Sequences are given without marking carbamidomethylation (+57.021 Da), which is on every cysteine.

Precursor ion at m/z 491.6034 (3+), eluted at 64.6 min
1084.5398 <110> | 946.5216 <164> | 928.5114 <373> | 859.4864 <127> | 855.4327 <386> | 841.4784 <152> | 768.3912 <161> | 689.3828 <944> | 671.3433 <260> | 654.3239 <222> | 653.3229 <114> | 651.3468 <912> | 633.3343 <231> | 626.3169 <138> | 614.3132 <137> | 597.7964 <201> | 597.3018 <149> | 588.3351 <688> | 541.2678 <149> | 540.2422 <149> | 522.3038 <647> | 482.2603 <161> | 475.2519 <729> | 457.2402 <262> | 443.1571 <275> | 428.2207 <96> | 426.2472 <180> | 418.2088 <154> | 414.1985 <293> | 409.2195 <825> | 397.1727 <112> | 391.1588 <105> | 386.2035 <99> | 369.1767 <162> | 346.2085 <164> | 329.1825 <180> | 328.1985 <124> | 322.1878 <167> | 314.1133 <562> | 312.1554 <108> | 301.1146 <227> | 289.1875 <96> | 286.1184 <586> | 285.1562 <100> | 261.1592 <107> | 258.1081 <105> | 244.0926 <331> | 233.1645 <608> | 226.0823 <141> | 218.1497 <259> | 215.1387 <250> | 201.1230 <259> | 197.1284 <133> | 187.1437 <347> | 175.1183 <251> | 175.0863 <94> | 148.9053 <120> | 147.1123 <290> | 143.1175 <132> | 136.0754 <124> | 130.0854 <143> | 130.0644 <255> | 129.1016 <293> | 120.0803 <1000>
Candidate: LGNEISGLTLEQAK
Confidence: 99%
Molecular formula: C63H109N17O23
Calculated mass: 1471.7882 Da
Mass error: +0.1 ppm
Explained intensity: 37%
Protein: 60S ribosomal protein L12 (KIW84_011434, A0A9D5BEX2)
Protein's organism: Pisum sativum
Measured neutral mass: 1471.788 Da
Residues whose order the peaks leave open: L1-N3, G7-L8
Fragment annotation:
  129.1016 y1-H2O
  130.0854 y1-NH3
  143.1175 a2
  147.1123 y1
  201.1230 y2-NH3
  218.1497 y2
  285.1562 b3
  301.1146 internal GNE
  328.1985 y3-H2O
  329.1825 y3-NH3
  346.2085 y3
  386.2035 a4
  397.1727 b4-NH3
  414.1985 b4
  457.2402 y4-H2O
  475.2519 y4
  588.3351 y5
  614.3132 b6
  653.3229 b7-H2O
  689.3828 y6
  841.4784 y8-H2O
  859.4864 y8
  928.5114 y9-H2O
  946.5216 y9

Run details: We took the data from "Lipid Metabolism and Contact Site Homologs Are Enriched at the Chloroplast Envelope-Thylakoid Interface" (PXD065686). The biological material was derived from Lathyrus oleraceus. Conditions of this sample: material: chloroplast membrane fraction; extract: sucrose gradient membrane fraction, in-gel tryptic digest. Proteolytic enzyme: trypsin. The instrument used was Orbitrap Eclipse.